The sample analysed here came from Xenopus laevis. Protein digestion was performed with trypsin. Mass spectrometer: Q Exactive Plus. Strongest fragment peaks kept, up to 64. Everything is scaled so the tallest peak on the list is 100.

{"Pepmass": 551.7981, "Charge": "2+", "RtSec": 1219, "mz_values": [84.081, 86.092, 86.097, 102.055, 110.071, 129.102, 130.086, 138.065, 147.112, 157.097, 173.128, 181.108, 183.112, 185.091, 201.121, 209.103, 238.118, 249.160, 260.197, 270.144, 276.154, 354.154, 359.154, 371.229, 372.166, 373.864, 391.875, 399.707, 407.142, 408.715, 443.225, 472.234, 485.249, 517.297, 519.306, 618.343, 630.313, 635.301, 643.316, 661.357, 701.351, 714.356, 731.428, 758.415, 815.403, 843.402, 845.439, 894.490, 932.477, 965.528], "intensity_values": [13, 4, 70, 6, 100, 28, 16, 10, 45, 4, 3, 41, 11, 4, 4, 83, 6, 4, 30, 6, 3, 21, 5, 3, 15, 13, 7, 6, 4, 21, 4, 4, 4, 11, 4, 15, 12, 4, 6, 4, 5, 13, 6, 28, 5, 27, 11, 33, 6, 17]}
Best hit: HAYLTGAEIK
ID confidence: confident, 99%
Chemical formula: C50H79N13O15
Calculated monoisotopic mass: 1101.5819 Da
Mass error: -0.2 ppm
Share of listed intensity explained: 76%
Bond coverage: 9 of 9
Source protein: Prefoldin subunit 1 (pfdn1.L, A0A1L8GXE1)
Residues: 43-52
Species: Xenopus laevis
Residues the ladder does not order: none
Peak identities: K-17 immonium (84.08) | L/I immonium (86.10) | E immonium (102.06) | H immonium (110.07) | y(1)-18 (129.10) | y(1)-17 (130.09) | y(1) (147.11) | a(2) (181.11) | b(2) (209.10) | y(2) (260.20) | b(3)-18 (354.15) | int TGAE (359.15) | y(3)-18 (371.23) | b(3) (372.17) | b(4) (485.25) | y(5) (517.30) | y(6) (618.34) | b(6) (643.32) | b(7) (714.36) | y(7) (731.43) | a(8) (815.40) | b(8) (843.40) | y(8) (894.49) | y(9) (965.53)